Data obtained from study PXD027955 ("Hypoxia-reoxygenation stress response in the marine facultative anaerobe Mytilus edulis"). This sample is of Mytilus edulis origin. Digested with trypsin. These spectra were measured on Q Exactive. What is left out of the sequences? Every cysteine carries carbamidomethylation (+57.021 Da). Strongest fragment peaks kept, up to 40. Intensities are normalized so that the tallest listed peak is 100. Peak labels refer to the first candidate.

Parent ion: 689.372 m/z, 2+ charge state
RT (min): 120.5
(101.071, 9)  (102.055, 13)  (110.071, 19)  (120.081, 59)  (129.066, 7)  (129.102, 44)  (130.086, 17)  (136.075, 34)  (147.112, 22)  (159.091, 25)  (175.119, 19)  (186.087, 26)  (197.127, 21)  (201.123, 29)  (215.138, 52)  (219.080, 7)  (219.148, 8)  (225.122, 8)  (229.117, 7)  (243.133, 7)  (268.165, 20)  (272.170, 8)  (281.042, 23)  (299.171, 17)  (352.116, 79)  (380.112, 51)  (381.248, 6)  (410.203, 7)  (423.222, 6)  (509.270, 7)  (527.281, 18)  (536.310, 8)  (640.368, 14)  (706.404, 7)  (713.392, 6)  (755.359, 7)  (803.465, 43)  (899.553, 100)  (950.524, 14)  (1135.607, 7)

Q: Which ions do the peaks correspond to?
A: y1 +K 147.112 | y3 +FE 423.222 | y4 +I 536.310 | y6 +GL 706.404 | y7 +P 803.465 | y8 +F 950.524 | y10 +GQ 1135.607 | b2 +EI 243.133 | y1-H2O 129.102 | y1-NH3 130.086 | b2-H2O 225.122 | b4-H2O 410.203 | a1 102.055 | a2 215.138 | int. PGL 268.165 | int. IGQ 299.171 | int. PGLI 381.248 | immonium Q 101.071 | immonium F 120.081

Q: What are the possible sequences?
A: EIGQFPGLIFEK
Conf.: 99%

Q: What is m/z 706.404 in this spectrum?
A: The peak at m/z 706.404 is the ion y6, which here means the last 6 residues (GLIFEK), charge 1+.

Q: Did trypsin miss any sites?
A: No site was missed.

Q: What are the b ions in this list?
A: b2.